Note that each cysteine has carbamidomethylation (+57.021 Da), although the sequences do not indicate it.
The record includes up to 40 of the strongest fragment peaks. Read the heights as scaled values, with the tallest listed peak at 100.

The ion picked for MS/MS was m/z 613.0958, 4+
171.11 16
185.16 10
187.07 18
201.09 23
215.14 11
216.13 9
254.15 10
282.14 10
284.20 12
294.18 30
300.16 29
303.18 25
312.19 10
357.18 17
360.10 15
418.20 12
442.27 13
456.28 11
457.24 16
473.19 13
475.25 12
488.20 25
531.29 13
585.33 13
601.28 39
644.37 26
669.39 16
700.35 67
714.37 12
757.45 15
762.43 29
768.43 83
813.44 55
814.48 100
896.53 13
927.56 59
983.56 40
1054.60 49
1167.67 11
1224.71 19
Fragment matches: none
Sequences that fit: no confident match
Precursor neutral mass: 2448.354 Da

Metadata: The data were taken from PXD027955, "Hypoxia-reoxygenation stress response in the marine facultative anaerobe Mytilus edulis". Biological source: Mytilus edulis. Sample details: material: digestive gland mitochondria; extract: phosphoprotein enrichment; treatment: hypoxia-reoxygenation (10 min anoxia, 15 min reoxygenation). Protease for the digest: trypsin. MS/MS acquired on Q Exactive.